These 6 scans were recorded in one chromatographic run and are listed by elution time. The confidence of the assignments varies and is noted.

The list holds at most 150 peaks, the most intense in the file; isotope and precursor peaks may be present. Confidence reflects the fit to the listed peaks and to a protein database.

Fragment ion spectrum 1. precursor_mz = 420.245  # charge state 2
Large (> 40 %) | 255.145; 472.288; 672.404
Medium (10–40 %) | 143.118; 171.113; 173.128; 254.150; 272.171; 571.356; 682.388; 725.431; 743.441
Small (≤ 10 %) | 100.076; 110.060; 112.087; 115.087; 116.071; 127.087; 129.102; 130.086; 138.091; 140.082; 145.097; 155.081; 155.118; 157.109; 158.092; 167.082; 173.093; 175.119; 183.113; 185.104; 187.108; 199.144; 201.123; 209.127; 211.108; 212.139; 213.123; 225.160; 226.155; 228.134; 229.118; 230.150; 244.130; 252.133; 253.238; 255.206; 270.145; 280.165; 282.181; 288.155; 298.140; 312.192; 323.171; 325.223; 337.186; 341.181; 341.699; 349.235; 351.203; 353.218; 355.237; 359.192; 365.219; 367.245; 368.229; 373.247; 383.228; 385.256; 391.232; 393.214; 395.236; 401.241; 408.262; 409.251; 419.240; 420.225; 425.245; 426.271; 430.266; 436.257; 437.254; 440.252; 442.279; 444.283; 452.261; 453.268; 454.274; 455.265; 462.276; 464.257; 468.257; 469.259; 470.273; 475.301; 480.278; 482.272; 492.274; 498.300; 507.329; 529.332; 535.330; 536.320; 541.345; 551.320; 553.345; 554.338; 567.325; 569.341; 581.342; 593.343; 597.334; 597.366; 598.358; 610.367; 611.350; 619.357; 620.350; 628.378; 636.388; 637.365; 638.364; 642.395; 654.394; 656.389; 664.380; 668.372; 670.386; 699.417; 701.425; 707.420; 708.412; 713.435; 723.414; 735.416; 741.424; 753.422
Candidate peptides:
#1 QLPDLPR with an M+1 precursor - very weak
#2 VGPPELAR with an M+1 precursor - very weak
Measured neutral mass: 838.475 Da (M+1 peak)
Peak assignments, assuming the first: Imm-R-NH3 at 112.087, y1-H2O at 157.109, y1-NH3 at 158.092, y1 at 175.119, y2-NH3 at 255.145, y2 at 272.171, y3-H2O at 367.245, y3-NH3 at 368.229, y3 at 385.256, y4-H2O at 482.272, y5 at 597.334

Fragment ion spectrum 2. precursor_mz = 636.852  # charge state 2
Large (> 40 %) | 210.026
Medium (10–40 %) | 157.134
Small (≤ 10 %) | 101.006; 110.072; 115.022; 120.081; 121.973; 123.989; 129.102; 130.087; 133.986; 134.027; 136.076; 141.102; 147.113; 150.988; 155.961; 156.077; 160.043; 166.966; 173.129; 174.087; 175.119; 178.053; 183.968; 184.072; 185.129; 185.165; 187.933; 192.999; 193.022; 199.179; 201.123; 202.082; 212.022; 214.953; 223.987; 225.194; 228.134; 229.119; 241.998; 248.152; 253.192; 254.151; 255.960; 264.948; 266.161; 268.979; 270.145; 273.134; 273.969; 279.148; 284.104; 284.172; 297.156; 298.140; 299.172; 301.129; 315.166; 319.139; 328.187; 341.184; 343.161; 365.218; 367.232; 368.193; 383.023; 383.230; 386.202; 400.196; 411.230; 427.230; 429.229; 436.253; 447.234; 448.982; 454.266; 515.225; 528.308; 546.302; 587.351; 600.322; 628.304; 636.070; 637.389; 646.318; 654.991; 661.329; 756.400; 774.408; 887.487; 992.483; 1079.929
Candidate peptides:
#1 AINSLIDVYHK - very strong
Molecular formula: C58H93N15O17; Calculated monoisotopic mass: 1271.6874 Da; Measured neutral mass: 1271.689 Da
Peak assignments: Imm-H at 110.072, y1-H2O at 129.102, y1-NH3 at 130.087, Imm-Y at 136.076, y1 at 147.113, a2 at 157.134, b2 at 185.129, y2-H2O at 266.161, y2 at 284.172, b3 at 299.172, b4-H2O at 368.193, b4 at 386.202, y3 at 447.234, y4 at 546.302, y5 at 661.329, y6-H2O at 756.400, y6 at 774.408, y7 at 887.487

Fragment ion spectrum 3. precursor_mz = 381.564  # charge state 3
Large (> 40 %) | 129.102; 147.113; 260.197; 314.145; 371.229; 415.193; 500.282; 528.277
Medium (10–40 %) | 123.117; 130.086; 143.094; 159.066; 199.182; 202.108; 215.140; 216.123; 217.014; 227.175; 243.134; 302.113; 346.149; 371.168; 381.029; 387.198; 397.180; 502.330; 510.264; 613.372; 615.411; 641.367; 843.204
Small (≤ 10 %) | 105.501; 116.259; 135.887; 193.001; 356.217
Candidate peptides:
#1 (+42.01)-RDTLLLELK - strong
Molecular formula: C51H91N13O16; Calculated monoisotopic mass: 1141.6707 Da; Measured neutral mass: 1141.670 Da
Peak assignments: y1-H2O at 129.102, y1-NH3 at 130.086, y1 at 147.113, LL-CO internal at 199.182, TL internal at 215.140, LL internal at 227.175, LE internal at 243.134, y2 at 260.197, b2 at 314.145, LLE internal at 356.217, y3-H2O at 371.229, a3 at 387.198, b3-H2O at 397.180, b3 at 415.193, a4 at 500.282, b4-H2O at 510.264, b4 at 528.277, y5 at 615.411, b5 at 641.367

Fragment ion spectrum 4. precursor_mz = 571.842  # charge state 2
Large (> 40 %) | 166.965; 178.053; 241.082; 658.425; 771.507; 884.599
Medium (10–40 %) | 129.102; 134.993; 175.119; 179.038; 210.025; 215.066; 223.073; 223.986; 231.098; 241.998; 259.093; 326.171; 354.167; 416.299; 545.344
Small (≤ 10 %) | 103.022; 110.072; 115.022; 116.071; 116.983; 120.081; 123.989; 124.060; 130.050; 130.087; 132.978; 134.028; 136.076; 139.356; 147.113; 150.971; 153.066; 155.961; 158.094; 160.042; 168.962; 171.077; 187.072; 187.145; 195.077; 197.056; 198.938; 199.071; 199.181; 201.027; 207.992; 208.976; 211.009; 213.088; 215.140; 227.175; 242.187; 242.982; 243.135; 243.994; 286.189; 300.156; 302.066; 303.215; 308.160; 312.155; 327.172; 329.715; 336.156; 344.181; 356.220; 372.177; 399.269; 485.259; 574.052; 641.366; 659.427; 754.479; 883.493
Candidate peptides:
#1 (+42.01)-DTLLLELKR - moderate
Measured neutral mass: 1141.669 Da
Peak assignments: a1 at 130.050, y1-NH3 at 158.094, y1 at 175.119, TL-CO internal at 187.145, LL-CO internal at 199.181, TL internal at 215.140, LL internal at 227.175, a2 at 231.098, b2-H2O at 241.082, LK internal at 242.187, LE internal at 243.135, b2 at 259.093, y2-NH3 at 286.189, y2 at 303.215, y5++ at 329.715, a3 at 344.181, b3-H2O at 354.167, LLE internal at 356.220, b3 at 372.177, y3-NH3 at 399.269, y3 at 416.299, b4 at 485.259, y4 at 545.344, y5 at 658.425, y5 iso1 at 659.427, y6-NH3 at 754.479, y6 at 771.507, y7 at 884.599

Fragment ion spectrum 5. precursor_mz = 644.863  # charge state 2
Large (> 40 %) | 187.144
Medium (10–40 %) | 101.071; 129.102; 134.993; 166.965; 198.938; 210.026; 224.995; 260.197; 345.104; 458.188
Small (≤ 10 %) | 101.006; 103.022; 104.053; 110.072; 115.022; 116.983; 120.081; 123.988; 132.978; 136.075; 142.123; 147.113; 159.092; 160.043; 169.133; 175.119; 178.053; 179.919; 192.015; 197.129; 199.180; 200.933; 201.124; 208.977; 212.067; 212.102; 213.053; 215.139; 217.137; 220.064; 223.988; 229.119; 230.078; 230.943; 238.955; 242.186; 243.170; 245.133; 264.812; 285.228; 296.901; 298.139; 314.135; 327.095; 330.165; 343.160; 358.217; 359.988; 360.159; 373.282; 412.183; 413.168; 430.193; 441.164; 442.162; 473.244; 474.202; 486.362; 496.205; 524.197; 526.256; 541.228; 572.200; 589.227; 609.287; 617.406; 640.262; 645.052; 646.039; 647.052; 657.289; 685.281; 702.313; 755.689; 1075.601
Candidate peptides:
#1 (+42.01)-APSDLYNIILK - weak
Measured neutral mass: 1287.711 Da
Peak assignments: y1-H2O at 129.102, Imm-Y at 136.075, y1 at 147.113, y2-H2O at 242.186, y2-NH3 at 243.170, y2 at 260.197, b3 at 298.139, y3 at 373.282, b4 at 413.168, y4 at 486.362, b5 at 526.256

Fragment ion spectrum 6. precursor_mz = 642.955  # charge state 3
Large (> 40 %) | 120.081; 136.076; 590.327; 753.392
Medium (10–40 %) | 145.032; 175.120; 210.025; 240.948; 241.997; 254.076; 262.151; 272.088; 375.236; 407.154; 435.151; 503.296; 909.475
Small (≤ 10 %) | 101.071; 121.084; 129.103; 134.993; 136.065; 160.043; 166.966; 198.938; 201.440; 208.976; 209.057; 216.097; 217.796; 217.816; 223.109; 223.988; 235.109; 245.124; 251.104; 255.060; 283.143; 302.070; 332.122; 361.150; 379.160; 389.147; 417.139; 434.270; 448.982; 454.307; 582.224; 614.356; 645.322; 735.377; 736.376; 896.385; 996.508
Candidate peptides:
#1 (+42.01)-NDYFSDFSGVYSQISR - moderate
Measured neutral mass: 1925.843 Da
Peak assignments: Imm-Q at 101.071, Imm-F at 120.081, Imm-F iso1 at 121.084, Imm-Y at 136.076, y1 at 175.120, SQ internal at 216.097, YS-CO internal at 223.109, FS internal at 235.109, y2-NH3 at 245.124, YS internal at 251.104, b2-H2O at 254.076, b2-NH3 at 255.060, y2 at 262.151, b2 at 272.088, YSQ-H2O internal at 361.150, y3 at 375.236, YSQ internal at 379.160, a3 at 407.154, b3-H2O at 417.139, b3 at 435.151, y4 at 503.296, b4 at 582.224, y5 at 590.327, y6-H2O at 735.377, y6-H2O iso1 at 736.376, y6 at 753.392, y8 at 909.475, y9 at 996.508

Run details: The digestion used trypsin. Instrument = Q Exactive HF.